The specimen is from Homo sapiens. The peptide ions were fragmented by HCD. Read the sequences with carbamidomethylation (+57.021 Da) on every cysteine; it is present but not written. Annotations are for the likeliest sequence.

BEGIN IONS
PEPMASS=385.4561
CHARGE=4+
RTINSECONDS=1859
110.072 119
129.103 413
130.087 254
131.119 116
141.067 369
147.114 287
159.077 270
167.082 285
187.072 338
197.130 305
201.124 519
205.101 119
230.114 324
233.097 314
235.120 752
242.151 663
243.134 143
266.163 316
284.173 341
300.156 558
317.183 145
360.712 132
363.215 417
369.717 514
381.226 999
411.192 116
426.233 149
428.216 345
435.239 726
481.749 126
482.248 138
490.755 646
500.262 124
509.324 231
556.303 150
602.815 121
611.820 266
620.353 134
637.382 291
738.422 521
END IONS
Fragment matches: 147.114 y1 +K | 284.173 y2 +H | 381.226 y3 +P | 509.324 y4 +K | 637.382 y5 +Q | 738.422 y6 +T | 369.717 y6++ | 435.239 y7++ +M | 556.303 y9++ +LE | 187.072 b2 +AD | 300.156 b3 +L | 428.216 b4 +Q | 129.103 y1-H2O | 130.087 y1-NH3 | 266.163 y2-H2O | 363.215 y3-H2O | 620.353 y5-NH3 | 360.712 y6-H2O++ | 426.233 y7-H2O++ | 490.755 y8-H2O++ | 611.820 y10-NH3++ | 411.192 b4-NH3 | 159.077 a2 | 205.101 internal MT-CO | 230.114 internal TQ | 233.097 internal MT | 235.120 internal PH | 242.151 internal LQ | 243.134 internal LE | 110.072 immonium H
Best match: ADLQLEMTQKPHK - 99%
Mods: none | Formula: C66H111N19O21S | Calculated monoisotopic mass: 1537.7923 Da | Explained intensity: 83% | Source protein: Branched-chain-amino-acid aminotransferase, mitochondrial (BCAT2, O15382) | Position in protein: 35-47 | Protein's organism: Homo sapiens | Observed mass: 1537.795 Da | Order not fixed by the main ion series: A1-D2, L5-E6